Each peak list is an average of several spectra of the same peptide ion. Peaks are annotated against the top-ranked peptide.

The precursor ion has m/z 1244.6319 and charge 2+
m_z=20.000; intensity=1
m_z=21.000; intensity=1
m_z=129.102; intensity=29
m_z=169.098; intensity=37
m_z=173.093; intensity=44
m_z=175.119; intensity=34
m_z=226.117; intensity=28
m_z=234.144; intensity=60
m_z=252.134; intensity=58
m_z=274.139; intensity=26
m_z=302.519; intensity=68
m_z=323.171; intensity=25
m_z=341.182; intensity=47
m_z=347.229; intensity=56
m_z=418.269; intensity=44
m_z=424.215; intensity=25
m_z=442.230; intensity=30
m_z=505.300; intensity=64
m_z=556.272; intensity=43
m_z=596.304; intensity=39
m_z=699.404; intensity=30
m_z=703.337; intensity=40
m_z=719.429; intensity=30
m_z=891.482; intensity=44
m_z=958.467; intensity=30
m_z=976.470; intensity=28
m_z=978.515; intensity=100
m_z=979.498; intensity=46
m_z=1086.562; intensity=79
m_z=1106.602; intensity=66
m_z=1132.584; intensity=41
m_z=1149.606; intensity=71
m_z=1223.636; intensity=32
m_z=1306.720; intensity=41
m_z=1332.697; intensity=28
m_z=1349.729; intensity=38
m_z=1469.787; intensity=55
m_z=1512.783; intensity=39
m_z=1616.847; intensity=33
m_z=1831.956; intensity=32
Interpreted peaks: y(2) +SK 234.144 | y(3) +I 347.229 | y(4) +A 418.269 | y(5) +S 505.300 | y(7) +TL 719.429 | y(9) +GD 891.482 | y(10) +S 978.515 | y(11) +K 1106.602 | y(13) +TV 1306.720 | y(14) +Y 1469.787 | y(15) +F 1616.847 | y(17) +SQ 1831.956 | b(2) +TA 173.093 | b(3) +T 274.139 | b(5) +PA 442.230 | y(1)-H2O 129.102 | y(22)-H2O++ 1149.606 | b(5)-H2O 424.215 | int(PA) 169.098 | int(ATPA) 341.182
Possible peptides:
1. TATPAT[Carbamyl]ASQFYTVKSGDTLSAISK, probability 99%
PTMs: carbamylation on T6
Formula: C108H174N28O39
Monoisotopic mass: 2487.2493 Da
Matched intensity: 56%
Bonds covered: 15 of 23
Taxon: Escherichia coli

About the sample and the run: Source organism: Escherichia coli. Fragmentation method: HCD.